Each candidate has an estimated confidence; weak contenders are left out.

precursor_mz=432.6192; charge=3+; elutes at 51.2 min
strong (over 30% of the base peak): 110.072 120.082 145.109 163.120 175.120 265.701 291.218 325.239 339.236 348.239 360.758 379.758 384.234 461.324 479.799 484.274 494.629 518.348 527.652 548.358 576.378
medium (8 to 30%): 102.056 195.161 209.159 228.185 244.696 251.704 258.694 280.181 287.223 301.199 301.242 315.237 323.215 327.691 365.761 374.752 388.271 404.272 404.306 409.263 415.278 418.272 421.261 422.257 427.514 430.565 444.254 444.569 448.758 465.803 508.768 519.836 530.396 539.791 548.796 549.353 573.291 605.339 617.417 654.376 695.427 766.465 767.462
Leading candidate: [+144.1021]-LK[+144.1021]AFSIGK[+144.1021]
Probability: 0.99
Mods: an iTRAQ 4-plex tag on the N-terminus, an iTRAQ 4-plex tag on K2 and an iTRAQ 4-plex tag on K8
Molecular formula: C53[13C]9H106N13[15N]3O13
Calculated mass: 1294.8338 Da
Cleavages seen: 7 of 7
Protein's organism: Homo sapiens
Measured neutral mass: 1294.836 Da
Labelled peaks:
120.08 imm. F
145.11 tag ion
265.70 b2++
291.22 y1
348.24 y2
374.75 b4++
409.26 b5-H2O++
418.27 b5++
461.32 y3
519.84 y7++
530.40 b2
548.36 y4
549.35 y4 iso1
695.43 y5
766.47 y6

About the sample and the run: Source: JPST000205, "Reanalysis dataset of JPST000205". Organism: Homo sapiens. Recorded for this sample: strain: HCT116; material: cells; health: colorectal cancer; itraq mix: metastatic clone (116, 117) vs non-metastatic parent clone (114, 115). The digestion used trypsin. The mass spectrometer was LTQ Orbitrap Velos.